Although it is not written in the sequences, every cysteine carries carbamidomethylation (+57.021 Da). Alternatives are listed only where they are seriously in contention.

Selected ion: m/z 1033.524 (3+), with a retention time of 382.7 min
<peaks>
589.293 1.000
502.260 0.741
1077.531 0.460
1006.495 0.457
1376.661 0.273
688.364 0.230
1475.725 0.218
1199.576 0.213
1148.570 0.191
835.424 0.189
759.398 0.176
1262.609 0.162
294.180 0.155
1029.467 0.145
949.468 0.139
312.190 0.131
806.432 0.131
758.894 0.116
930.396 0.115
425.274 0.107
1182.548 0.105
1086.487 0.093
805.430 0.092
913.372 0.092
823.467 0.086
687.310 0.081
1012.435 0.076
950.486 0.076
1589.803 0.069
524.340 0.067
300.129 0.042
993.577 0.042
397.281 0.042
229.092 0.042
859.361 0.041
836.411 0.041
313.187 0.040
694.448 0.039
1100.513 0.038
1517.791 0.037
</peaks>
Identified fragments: 229.092: int. NN, 294.180: int. LPT-H2O, 300.129: int. NNA, 312.190: int. LPT, 425.274: int. LPTL, 502.260: y4+, 524.340: int. PTLIV, 589.293: y5+, 687.310: b6+, 688.364: y6+, 835.424: y7+, 913.372: b8-NH3+, 930.396: b8+, 949.468: y8+, 1006.495: y9+, 1012.435: b9-NH3+, 1029.467: b9+, 1077.531: y10+, 1086.487: b10+, 1148.570: y11+, 1182.548: b11-NH3+, 1199.576: b11+, 1262.609: y12+, 1376.661: y13+, 1475.725: y14+
Putative IDs:
* AVDQCLNEVGLPTLIVNNAAGNFVSPTER	very high, 99%
Mods: only the fixed ones
Formula: C133H216N38O45S
Backbone bonds with an ion: 16 of 28
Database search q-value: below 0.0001
Protein: 2,4-dienoyl-CoA reductase (TRIADDRAFT_63390, B3S7E9)
Residues: 72-100
Measured neutral mass: 3097.550 Da
Order not shown by the fragments: A1-L6, N7-E8, P12-I15, P26-R29

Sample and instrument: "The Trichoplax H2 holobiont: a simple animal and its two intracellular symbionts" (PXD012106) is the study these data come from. The sample material stems from Trichoplax sp. H2. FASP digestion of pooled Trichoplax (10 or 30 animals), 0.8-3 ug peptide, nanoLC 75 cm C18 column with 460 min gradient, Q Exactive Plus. Recorded for this sample: material: whole animals. Enzyme used for proteolysis: trypsin. Fragmentation | HCD.